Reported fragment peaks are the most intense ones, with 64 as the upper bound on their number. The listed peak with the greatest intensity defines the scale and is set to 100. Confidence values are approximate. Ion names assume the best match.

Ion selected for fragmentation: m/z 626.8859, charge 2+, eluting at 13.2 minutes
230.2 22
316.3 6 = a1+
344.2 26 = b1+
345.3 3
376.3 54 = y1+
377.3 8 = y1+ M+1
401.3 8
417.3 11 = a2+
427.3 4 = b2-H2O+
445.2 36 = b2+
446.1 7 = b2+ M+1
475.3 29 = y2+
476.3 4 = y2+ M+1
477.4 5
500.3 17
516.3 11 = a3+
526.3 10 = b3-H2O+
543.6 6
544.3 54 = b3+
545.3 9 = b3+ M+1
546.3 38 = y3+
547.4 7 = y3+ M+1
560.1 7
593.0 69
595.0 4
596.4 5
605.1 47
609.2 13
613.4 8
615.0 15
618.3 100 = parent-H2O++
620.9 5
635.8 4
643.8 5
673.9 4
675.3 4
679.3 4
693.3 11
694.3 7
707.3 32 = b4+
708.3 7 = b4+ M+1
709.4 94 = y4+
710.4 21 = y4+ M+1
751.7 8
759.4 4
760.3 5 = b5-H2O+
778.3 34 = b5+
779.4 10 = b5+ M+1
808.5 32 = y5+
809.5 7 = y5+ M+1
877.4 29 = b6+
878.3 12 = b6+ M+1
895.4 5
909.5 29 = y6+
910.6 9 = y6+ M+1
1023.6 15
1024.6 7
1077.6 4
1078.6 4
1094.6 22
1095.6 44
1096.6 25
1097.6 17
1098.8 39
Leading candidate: [+229.1629]-NTVYAVK[+229.1629] [very strong]
Mass error: -1.6 ppm | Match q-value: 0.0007 | Source protein: Interleukin-1 receptor-associated kinase 1 (IRAK1, P51617) | Species: Homo sapiens

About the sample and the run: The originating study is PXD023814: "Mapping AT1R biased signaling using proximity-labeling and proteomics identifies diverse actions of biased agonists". Sample from Homo sapiens. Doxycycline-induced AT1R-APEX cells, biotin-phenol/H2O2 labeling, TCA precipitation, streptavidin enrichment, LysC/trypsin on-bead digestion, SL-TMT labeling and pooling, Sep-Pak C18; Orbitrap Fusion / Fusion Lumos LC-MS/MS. The protein sample was treated with trypsin for digestion. For these spectra the fragmentation method was CID. Low-resolution MS/MS; allow 0.5 m/z on fragment masses.